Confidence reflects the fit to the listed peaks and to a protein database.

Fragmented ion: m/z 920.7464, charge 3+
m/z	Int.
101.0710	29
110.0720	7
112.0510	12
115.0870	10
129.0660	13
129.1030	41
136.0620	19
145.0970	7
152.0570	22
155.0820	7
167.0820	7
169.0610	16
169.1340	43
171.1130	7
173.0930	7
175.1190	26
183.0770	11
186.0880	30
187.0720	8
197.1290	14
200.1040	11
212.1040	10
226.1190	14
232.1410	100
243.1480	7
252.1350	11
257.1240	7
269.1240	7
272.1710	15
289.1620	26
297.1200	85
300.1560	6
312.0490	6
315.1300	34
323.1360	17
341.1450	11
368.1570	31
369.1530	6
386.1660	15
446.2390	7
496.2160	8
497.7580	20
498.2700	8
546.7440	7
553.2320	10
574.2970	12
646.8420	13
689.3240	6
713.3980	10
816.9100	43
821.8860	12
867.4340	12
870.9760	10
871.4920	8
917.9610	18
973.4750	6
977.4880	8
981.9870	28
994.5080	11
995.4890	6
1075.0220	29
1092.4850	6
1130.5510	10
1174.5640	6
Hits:
1. EGQAQGEGATTPNEGGLAPPRES[+79.9663]VDGR (secure, 99%)
Precursor mass error: +0.9 ppm
Share of listed intensity explained: 65%
Bond coverage: 7 of 26
Organism: Neurospora crassa
Fragment assignments:
| m/z | ion |
|---|---|
| 101.0710 | imm Q |
| 129.0660 | internal-GA |
| 145.0970 | internal-AT-CO |
| 155.0820 | internal-AT-H2O |
| 169.0610 | b2-H2O |
| 171.1130 | internal-GL |
| 173.0930 | internal-AT |
| 175.1190 | y1 |
| 186.0880 | internal-GQ |
| 187.0720 | b2 |
| 200.1040 | internal-QA |
| 212.1040 | internal-PN |
| 232.1410 | y2 |
| 257.1240 | internal-GQA |
| 297.1200 | b3-H2O |
| 300.1560 | internal-TTP |
| 315.1300 | b3 |
| 323.1360 | internal-PNE-H2O |
| 341.1450 | internal-PNE |
| 368.1570 | b4-H2O |
| 386.1660 | b4 |
| 446.2390 | y4 |
| 496.2160 | b5-H2O |
| 497.7580 | y9-H3PO4^2 |
| 546.7440 | y9^2 |
| 553.2320 | b6-H2O |
| 646.8420 | y13-H3PO4^2 |
| 816.9100 | y16-H3PO4^2 |
| 867.4340 | y17-H3PO4^2 |
| 917.9610 | y18-H3PO4^2 |
| 981.9870 | y20-H3PO4^2 |
| 994.5080 | y9-H3PO4 |
| 1075.0220 | y22-H3PO4^2 |
| 1092.4850 | y9 |
| 1174.5640 | y24-H3PO4^2 |

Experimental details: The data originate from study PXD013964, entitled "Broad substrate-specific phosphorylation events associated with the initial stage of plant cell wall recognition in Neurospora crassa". The sample is from Neurospora crassa. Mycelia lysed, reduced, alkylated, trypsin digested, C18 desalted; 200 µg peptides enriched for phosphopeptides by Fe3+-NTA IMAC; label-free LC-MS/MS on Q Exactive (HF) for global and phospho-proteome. Conditions of this sample: strain: FGSC 2489; genotype: wild type; medium: Vogel's salts, pre-grown on 2% sucrose; treatment: D-xylose; dose: 2 mM; time: 2 minute; extract: IMAC phosphopeptide enrichment. Protease for the digest: trypsin.